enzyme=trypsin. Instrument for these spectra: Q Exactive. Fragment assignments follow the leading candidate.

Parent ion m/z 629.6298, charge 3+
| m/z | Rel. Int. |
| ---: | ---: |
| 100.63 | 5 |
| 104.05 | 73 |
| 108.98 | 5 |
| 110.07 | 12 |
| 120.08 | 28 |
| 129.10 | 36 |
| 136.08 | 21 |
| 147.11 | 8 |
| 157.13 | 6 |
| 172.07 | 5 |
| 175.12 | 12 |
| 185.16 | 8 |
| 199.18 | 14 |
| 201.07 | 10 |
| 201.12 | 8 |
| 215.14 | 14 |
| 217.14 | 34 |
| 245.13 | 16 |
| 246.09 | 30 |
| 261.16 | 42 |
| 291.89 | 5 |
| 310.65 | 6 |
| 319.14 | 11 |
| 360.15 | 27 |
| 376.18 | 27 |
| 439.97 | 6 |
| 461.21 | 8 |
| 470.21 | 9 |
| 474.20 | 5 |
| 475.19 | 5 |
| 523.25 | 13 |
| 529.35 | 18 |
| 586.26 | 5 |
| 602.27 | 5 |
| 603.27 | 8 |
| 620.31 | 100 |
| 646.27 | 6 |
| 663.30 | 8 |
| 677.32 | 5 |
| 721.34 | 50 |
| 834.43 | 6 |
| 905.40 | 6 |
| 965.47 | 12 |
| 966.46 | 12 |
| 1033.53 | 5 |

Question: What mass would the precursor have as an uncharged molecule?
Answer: With 1.00728 as the proton mass, (m/z − 1.00728) × 3 = 1885.868 Da.

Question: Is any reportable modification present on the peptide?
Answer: No reportable modification.

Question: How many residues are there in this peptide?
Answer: Length: 17 residues.

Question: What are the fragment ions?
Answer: 147.11 -> y1 +K; 261.16 -> y2 +N; 376.18 -> y3 +D; 523.25 -> y4 +F; 620.31 -> y5 +P; 310.65 -> y5++; 721.34 -> y6 +T; 834.43 -> y7 +I; 965.47 -> y8 +M; 246.09 -> b2 +MN; 663.30 -> b6; 129.10 -> y1-H2O; 603.27 -> y5-NH3; 646.27 -> b6-NH3; 905.40 -> b9-NH3; 172.07 -> int GN; 215.14 -> int IT; 217.14 -> int MI-CO; 245.13 -> int MI; 319.14 -> int NFG; 360.15 -> int PFD; 474.20 -> int PFDN; 104.05 -> immonium M; 120.08 -> immonium F

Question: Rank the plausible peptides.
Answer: MNFGNVSTAMITPFDNK (0.99)